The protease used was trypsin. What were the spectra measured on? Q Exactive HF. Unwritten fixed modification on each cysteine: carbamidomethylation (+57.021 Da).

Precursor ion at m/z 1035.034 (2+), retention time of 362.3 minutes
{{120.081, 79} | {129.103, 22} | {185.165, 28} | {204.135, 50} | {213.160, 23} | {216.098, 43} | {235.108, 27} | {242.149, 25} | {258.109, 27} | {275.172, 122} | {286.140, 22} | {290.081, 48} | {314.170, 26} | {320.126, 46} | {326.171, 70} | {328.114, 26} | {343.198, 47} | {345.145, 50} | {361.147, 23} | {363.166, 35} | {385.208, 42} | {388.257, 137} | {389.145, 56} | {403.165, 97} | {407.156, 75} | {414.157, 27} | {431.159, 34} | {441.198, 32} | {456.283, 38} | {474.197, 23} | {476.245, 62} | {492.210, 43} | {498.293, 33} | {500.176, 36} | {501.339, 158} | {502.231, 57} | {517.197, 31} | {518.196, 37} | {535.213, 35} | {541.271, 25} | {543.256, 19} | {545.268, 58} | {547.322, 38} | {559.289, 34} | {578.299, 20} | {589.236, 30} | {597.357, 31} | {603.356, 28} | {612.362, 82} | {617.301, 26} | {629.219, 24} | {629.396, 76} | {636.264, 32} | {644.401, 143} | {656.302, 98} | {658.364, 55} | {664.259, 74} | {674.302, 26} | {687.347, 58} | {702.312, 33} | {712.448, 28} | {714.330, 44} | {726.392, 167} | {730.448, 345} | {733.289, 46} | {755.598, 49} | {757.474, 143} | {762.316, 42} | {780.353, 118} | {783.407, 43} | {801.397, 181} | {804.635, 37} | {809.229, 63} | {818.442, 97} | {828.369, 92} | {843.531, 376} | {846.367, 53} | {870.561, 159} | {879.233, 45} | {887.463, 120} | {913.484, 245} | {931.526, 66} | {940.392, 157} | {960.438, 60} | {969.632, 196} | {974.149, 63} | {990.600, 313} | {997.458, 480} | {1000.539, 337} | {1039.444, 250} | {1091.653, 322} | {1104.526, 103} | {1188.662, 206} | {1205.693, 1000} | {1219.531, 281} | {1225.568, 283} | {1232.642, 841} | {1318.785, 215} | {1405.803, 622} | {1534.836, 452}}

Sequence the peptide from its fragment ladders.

Taking the precursor at m/z 1035.034 with its charge of 2+, we get a neutral mass of 2068.053 Da.

Take water plus a proton (19.018) as the start and read the y series from the C-terminus:
y2 204.135: +185.117 = a gap consistent with G + K
y3 275.172: +71.037 = A
y4 388.257: +113.085 = L/I
y5 501.339: +113.082 = L/I
y6 629.396: +128.057 = Q
y7 730.448: +101.052 = T
y8 843.531: +113.083 = L/I
y9 990.600: +147.069 = F
y10 1091.653: +101.053 = T
y11 1205.693: +114.040 = N
y12 1318.785: +113.092 = L/I
y13 1405.803: +87.018 = S
y14 1534.836: +129.033 = E
Step from the last y ion to MH+: 534.22 = a gap of unknown composition

Stepping through the b ions from the N-terminus, beginning from a proton (1.007):
b? 320.126: +319.119 = a gap of unknown composition
b? 407.156: +87.030 = S
b? 535.213: +128.057 = Q
b? 664.259: +129.046 = E

Sequence with mass gaps: [319.119 Da]SQESLNTFLTQLLA[185.117 Da]. L stands for leucine or isoleucine, which have the same mass.

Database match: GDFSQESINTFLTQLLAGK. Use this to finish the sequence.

319.119: GDF, 319.117 by calculation
185.117: GK, 185.116 by calculation
Total: 2068.048 Da calculated, 2068.053 Da from the precursor.

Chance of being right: 99%
Ion assignments:
120.081 → imm. F
129.103 → y(1)-H2O+
204.135 → y(2)+
216.098 → int SQ
235.108 → int FS
242.149 → int QL
258.109 → int QE
275.172 → y(3)+
320.126 → b(3)+
343.198 → int LTQ
363.166 → int FSQ
388.257 → y(4)+
389.145 → b(4)-H2O+
407.156 → b(4)+
456.283 → int LTQL
492.210 → int FSQE
501.339 → y(5)+
518.196 → b(5)-NH3+
535.213 → b(5)+
603.356 → y(11)++
629.396 → y(6)+
636.264 → a(6)+
664.259 → b(6)+
730.448 → y(7)+
733.289 → b(7)-H2O+
843.531 → y(8)+
846.367 → b(8)-H2O+
990.600 → y(9)+
1091.653 → y(10)+
1188.662 → y(11)-NH3+
1205.693 → y(11)+
1318.785 → y(12)+
1405.803 → y(13)+
1534.836 → y(14)+